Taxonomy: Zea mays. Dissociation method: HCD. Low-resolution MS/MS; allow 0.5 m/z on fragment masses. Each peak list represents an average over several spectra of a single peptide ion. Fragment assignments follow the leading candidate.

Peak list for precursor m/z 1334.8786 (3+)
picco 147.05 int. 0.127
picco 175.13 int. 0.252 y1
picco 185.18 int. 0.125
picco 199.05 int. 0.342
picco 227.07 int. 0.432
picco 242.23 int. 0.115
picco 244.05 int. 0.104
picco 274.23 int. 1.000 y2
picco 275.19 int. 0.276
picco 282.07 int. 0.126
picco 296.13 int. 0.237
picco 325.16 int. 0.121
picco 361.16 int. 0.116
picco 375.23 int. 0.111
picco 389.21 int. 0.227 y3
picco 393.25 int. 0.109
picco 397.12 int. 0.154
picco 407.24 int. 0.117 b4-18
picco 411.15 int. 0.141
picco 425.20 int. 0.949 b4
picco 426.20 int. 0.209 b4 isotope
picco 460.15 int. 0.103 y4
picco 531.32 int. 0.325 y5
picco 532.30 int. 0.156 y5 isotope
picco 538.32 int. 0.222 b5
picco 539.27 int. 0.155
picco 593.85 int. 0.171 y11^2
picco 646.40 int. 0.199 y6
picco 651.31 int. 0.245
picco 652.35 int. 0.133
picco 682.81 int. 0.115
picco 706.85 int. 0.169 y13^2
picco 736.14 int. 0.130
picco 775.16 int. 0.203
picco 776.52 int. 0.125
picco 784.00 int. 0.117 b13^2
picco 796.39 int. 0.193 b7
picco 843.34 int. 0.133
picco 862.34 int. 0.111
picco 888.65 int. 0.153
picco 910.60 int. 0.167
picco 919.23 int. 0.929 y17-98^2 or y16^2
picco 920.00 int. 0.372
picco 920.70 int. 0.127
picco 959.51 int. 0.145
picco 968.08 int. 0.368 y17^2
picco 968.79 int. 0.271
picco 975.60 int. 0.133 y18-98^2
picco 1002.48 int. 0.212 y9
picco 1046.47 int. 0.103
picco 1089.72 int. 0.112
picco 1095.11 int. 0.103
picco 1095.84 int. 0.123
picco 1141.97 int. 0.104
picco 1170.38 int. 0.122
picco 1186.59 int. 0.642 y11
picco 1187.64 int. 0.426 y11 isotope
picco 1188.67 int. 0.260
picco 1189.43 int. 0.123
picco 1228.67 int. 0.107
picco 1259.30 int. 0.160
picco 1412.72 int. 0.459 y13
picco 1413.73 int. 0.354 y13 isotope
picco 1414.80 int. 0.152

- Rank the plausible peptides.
  1. HSTVLEEES[Phospho]DEDDEFLIPES[Phospho]EPEPSNLEDAADVR [confident, 98%]

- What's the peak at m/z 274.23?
  The peak at m/z 274.23 is y2: the last 2 residues (VR), charge 1+.

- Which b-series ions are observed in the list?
  b4, b5, b7 and b13.